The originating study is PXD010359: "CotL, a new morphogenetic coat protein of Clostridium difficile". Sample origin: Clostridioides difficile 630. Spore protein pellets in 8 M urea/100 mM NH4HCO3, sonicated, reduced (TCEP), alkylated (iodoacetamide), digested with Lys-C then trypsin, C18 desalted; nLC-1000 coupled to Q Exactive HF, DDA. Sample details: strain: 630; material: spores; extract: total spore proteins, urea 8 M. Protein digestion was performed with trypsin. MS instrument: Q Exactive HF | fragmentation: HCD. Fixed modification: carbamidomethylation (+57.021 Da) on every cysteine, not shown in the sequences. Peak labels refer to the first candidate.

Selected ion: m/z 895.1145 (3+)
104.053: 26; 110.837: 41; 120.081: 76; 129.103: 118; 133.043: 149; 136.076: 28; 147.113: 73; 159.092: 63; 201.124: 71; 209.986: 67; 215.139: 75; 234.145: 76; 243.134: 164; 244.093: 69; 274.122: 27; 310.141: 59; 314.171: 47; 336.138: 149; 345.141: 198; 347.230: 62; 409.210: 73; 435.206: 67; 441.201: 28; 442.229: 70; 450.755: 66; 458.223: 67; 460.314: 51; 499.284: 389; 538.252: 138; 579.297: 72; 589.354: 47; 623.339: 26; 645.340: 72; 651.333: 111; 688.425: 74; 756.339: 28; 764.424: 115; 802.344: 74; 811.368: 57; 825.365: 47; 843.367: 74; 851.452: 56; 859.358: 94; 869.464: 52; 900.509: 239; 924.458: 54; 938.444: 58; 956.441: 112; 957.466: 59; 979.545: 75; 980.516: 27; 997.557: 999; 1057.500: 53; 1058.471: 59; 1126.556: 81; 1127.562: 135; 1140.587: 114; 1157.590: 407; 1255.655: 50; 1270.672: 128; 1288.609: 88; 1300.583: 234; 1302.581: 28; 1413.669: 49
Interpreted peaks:
997.557 y(9)
1157.590 y(10)
499.284 y(9)^2
900.509 y(8)
1300.583 b(13)
345.141 int. TGAD
243.134 b(2)
133.043 imm. C(cam)
538.252 int. PPDVE
1270.672 y(11)
129.103 y(1)-H2O
651.333 int. PPDVEI
234.145 y(2)
979.545 y(9)-H2O
215.139 a(2)
688.425 y(6)
843.367 b(8)
147.113 y(1)
409.210 int. PPDV
579.297 y(10)^2
201.124 int. SI
442.229 b(4)
244.093 int. GAD
450.755 y(8)^2
347.230 y(3)
310.141 int. PPD
938.444 b(9)-H2O
1057.500 b(10)
460.314 y(4)
1413.669 b(14)
589.354 y(5)
314.171 b(3)
756.339 b(7)
441.201 int. PDVE
274.122 int. IC
Plausible peptides:
* IEAQGPCSITGADIICPPDVEILSK 99%
Modified residues: only the fixed ones
Elemental formula: C115H191N29O40S2
Bond coverage: 17 of 24
Species: Clostridioides difficile
Measured neutral mass: 2682.322 Da